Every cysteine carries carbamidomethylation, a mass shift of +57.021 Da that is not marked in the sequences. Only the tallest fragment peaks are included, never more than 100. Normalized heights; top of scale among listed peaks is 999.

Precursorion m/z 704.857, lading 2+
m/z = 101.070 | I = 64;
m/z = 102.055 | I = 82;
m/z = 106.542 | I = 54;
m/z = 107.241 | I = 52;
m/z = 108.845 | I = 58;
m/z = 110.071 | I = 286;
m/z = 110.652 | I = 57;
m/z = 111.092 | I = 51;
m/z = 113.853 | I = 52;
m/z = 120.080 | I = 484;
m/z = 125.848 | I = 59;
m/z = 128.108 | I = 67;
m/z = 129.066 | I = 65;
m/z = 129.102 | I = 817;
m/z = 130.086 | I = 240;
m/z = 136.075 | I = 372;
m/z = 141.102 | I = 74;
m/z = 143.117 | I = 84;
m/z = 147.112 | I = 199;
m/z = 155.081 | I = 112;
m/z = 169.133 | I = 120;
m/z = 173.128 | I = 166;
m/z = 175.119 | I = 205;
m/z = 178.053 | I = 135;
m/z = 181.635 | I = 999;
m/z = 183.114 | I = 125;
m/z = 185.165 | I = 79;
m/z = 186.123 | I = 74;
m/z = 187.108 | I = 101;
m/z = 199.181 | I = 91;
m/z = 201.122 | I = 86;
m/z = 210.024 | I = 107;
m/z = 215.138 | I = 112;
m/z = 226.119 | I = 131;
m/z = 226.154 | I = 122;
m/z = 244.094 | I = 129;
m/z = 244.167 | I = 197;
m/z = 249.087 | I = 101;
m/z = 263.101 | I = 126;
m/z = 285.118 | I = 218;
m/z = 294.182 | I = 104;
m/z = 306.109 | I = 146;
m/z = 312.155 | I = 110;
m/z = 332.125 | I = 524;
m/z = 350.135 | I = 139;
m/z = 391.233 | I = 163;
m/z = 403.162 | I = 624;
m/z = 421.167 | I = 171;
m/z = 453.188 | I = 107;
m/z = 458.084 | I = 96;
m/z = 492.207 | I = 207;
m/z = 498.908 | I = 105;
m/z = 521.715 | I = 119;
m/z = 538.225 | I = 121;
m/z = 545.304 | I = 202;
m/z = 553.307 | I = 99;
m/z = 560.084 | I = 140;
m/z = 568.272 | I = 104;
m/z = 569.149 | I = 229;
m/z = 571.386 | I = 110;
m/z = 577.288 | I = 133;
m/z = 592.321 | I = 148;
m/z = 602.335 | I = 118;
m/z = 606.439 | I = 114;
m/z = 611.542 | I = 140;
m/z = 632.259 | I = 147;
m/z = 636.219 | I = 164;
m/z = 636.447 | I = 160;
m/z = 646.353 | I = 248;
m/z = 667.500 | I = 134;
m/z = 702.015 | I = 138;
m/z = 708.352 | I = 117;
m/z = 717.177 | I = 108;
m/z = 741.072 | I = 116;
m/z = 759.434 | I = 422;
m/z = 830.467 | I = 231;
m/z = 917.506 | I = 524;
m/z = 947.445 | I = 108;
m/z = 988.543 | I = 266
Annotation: 120.080 = immonium F, 175.119 = y1, 263.101 = b2, 332.125 = b3-18, 350.135 = b3, 403.162 = b4-18, 421.167 = b4, 492.207 = b5, 545.304 = y5, 646.353 = y6, 759.434 = y7, 830.467 = y8, 917.506 = y9, 988.543 = y10
Peptide call: (fo)-SFSAASAITPSVSR
Chance of being right: 0.80
Other possibilities: S(fo)FSAASAITPSVSR (confidence 0.05)
The site of the modification is ambiguous.

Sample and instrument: The material is from Mus musculus. Experimental condition: material: keratinocytes; genotype: Cre-inducible TurboID-MAP3K1 transgenic. enzyme=trypsin. The measurements used Orbitrap Eclipse as the mass spectrometer and HCD for fragmentation.